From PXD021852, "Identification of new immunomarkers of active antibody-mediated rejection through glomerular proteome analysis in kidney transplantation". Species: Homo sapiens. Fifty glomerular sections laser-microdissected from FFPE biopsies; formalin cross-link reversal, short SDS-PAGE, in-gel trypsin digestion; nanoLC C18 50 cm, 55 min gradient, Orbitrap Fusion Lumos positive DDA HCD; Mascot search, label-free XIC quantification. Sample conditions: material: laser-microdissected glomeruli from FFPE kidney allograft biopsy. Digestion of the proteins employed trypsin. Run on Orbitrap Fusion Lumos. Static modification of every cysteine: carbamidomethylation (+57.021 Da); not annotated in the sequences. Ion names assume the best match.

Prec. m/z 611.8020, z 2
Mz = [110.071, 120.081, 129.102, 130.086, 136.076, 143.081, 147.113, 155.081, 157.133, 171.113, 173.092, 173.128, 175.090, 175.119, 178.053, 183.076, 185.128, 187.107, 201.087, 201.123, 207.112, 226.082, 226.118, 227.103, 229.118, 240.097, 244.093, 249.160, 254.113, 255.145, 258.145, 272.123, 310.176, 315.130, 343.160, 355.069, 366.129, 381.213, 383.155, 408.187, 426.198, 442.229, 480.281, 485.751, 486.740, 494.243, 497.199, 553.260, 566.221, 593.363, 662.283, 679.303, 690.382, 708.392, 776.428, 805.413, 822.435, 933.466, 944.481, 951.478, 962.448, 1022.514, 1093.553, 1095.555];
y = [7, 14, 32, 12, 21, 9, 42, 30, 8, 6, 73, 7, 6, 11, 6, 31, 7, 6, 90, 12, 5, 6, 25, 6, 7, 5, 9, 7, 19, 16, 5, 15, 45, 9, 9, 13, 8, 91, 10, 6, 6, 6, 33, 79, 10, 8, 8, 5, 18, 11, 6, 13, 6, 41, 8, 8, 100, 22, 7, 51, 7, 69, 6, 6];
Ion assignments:
- y1 +K, 147.113
- y2 +Y, 310.176
- y3 +A, 381.213
- y4 +V, 480.281
- y5 +L, 593.363
- y6 +S[Formyl], 708.392
- y7 +N, 822.435
- y8 +E, 951.478
- y9 +A, 1022.514
- y10 +A, 1093.553
- b2 +EA, 201.087
- b3 +A, 272.123
- y1-H2O, 129.102
- y1-NH3, 130.086
- y6-H2O, 690.382
- y7-NH3, 805.413
- y8-H2O, 933.466
- b2-H2O, 183.076
- b3-H2O, 254.113
- b4-H2O, 383.155
- b5-H2O, 497.199
- a2, 173.092
- internal AA, 143.081
- internal VA, 171.113
- internal S[Formyl]L-CO, 201.123
- internal EN-H2O, 226.082
- internal S[Formyl]L, 229.118
- internal EN, 244.093
- internal AEN, 315.130
- internal NS[Formyl]L, 343.160
- internal NS[Formyl]LV, 442.229
- imm(Y), 136.076
Proposed peptide: EAAENS[Formyl]LVAYK (strong, 90%)
Mods: formylation on S6
Theoretical neutral mass: 1221.5877 Da
Error: +1.4 ppm
Explained intensity: 71%
Bonds covered: 10 of 10
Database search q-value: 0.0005
From protein: 14-3-3 protein epsilon (YWHAE, P62258)